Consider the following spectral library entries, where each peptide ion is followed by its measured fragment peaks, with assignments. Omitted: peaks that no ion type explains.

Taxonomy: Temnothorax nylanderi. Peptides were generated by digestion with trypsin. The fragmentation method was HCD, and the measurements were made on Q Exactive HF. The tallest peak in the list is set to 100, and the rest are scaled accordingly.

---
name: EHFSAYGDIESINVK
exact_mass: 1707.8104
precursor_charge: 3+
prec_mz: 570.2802
mz_array: [173.130, 201.124, 207.115, 228.135, 235.108, 246.181, 249.098, 267.110, 315.170, 330.169, 336.121, 360.225, 396.166, 414.179, 473.308, 554.235, 560.346, 572.247, 671.377, 689.387, 735.315, 889.353, 907.363]
intensity_array: [17, 43, 15, 19, 32, 18, 22, 44, 20, 14, 16, 37, 18, 32, 19, 44, 80, 26, 19, 100, 23, 20, 51]
ion: ["internal SI-CO", "internal SI", "internal FS-CO", "internal IN", "internal FS", "y2", "b2-H2O", "b2", "internal SIN", "internal IES", "internal YGD", "y3", "b3-H2O", "b3", "y4", "b5-H2O", "y5", "b5", "y6-H2O", "y6", "b6", "b8-H2O", "b8"]
Estimated probability: 99%

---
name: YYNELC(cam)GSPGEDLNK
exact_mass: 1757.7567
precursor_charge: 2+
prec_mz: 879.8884
mz_array: [261.156, 299.140, 327.134, 357.176, 399.155, 441.177, 489.268, 570.221, 755.358, 772.385, 859.420, 916.444, 1059.451, 1076.471, 1189.558]
intensity_array: [27, 71, 29, 23, 28, 29, 19, 26, 16, 100, 15, 61, 18, 82, 26]
ion: ["y2", "a2", "b2", "internal NEL", "internal PGED", "b3", "y4", "b4", "y7-NH3", "y7", "y8", "y9", "y10-NH3", "y10", "y11"]
Estimated probability: 99%

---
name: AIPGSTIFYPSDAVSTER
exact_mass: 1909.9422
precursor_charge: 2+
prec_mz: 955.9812
mz_array: [155.082, 157.134, 175.120, 224.105, 242.113, 343.161, 456.249, 492.245, 591.311, 662.353, 863.925, 864.421, 961.460, 1124.519, 1271.593, 1384.685, 1485.717, 1726.840]
intensity_array: [9, 12, 10, 6, 17, 19, 12, 5, 5, 16, 9, 16, 100, 42, 54, 12, 9, 5]
ion: ["internal PG", "a2", "y1", "internal PGS-H2O", "internal PGS", "internal PGST", "internal PGSTI", "y4", "y5", "y6", "y16++", "y8", "y9", "y10", "y11", "y12", "y13", "y16"]
Estimated probability: 99%

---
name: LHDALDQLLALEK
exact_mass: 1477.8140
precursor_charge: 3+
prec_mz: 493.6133
mz_array: [185.129, 251.151, 258.146, 276.156, 437.215, 460.277, 550.297, 573.363, 665.327, 686.440, 793.391]
intensity_array: [73, 30, 50, 52, 98, 100, 59, 83, 59, 32, 44]
ion: ["internal AL", "b2", "y2-H2O", "y2", "b4", "y4", "b5", "y5", "b6", "y6", "b7"]
Estimated probability: 99%

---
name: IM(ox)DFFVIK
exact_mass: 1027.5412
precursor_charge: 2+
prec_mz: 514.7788
mz_array: [120.081, 129.102, 130.087, 147.113, 197.129, 260.198, 359.266, 376.156, 394.214, 482.779, 506.335, 509.238, 557.209, 642.296, 653.410, 670.300, 705.368, 768.432, 851.472, 915.462]
intensity_array: [63, 54, 56, 100, 24, 66, 27, 17, 15, 18, 13, 28, 27, 14, 17, 13, 18, 49, 56, 40]
ion: ["immonium F", "y1-H2O", "y1-NH3", "y1", "b2-CH4SO", "y2", "y3", "b3", "internal FFV", "prec-CH4SO++", "y4", "internal DFFV", "internal M(ox)DFF", "a5", "y5", "b5", "b6-CH4SO", "y6", "y7-CH4SO", "y7"]
Estimated probability: 99%